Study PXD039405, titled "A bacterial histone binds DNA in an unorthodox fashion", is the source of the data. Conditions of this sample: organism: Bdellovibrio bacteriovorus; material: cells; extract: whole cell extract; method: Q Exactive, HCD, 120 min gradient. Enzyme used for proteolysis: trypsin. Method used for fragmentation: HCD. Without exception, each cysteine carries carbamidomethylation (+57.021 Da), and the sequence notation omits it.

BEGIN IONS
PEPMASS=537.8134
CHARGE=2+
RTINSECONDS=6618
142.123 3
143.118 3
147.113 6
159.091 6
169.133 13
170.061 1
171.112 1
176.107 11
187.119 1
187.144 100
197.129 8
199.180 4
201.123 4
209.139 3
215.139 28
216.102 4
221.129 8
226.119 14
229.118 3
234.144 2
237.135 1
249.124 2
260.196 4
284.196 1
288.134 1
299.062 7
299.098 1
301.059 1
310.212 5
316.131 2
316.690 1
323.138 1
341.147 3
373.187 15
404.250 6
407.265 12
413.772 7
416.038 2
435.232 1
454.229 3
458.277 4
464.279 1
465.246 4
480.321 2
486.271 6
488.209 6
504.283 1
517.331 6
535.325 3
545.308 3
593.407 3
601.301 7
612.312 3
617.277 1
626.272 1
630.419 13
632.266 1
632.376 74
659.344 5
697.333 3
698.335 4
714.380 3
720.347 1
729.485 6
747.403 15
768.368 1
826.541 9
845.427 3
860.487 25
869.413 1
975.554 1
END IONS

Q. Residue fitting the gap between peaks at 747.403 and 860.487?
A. Gap: 113.084 | Match: leucine or isoleucine (L/I) | Residue mass: 113.084

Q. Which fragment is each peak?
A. y1 147.113, y2 260.196, y3 407.265, y4 535.325, y5 632.376, y5(2+) 316.690, y6 747.403, y7 860.487, b2 215.139, b2-H2O 197.129, b3-H2O 310.212, a2 187.144, int(ID-CO) 201.123, int(PQ) 226.119, int(ID) 229.118, int(DPQ) 341.147, int(PQF) 373.187, int(IDPQ) 454.229, int(PQFL) 486.271

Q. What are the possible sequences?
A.
1) TLIDPQFLK [99%]
Probable co-eluting peptide: FTPVLIGISK (2+, m/z 537.83): y2 234.144, b2 249.124, y4 404.250, y5 517.331, y6 630.419, y7 729.485, y8 826.541